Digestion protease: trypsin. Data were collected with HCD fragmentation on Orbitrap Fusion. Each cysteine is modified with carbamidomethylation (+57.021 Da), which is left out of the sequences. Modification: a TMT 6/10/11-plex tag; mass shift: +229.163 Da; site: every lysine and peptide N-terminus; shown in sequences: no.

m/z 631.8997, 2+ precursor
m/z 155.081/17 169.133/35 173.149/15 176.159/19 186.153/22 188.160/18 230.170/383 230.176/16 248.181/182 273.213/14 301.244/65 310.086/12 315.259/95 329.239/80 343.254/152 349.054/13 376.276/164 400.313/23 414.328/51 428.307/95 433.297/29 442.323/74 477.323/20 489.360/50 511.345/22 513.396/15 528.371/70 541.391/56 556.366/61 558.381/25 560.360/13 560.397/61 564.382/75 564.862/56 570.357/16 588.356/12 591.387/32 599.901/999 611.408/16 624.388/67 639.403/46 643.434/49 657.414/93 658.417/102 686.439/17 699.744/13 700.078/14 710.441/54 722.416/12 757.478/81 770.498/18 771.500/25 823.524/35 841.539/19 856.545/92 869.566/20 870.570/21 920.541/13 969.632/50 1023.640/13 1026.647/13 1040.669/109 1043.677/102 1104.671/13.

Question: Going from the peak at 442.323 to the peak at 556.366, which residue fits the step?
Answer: The two peaks differ by 114.043; this matches asparagine (N), residue mass 114.043.

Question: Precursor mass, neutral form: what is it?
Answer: A neutral mass of 1261.785 Da follows from (m/z − 1.00728) × 2.

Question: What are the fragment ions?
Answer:
* 230.17 = tag ion
* 315.26 = a1
* 343.25 = b1
* 376.28 = y1
* 414.33 = a2
* 442.32 = b2
* 489.36 = y2
* 528.37 = a3
* 556.37 = b3
* 560.40 = y3
* 599.90 = p-64^2
* 639.40 = b4-64
* 643.43 = y4-64
* 710.44 = b5-64
* 757.48 = y5-64
* 823.52 = b6-64
* 856.55 = y6-64
* 920.54 = y6

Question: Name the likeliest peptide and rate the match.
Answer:
1) LVNM(+15.99)ALK (confidence 99%)

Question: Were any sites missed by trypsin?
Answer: It has none.

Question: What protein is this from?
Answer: Dehydrogenase/reductase SDR family member 4 (Dhrs4, Q8VID1), residues 100 to 106.

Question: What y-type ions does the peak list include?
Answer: y1, y2, y3 and y6.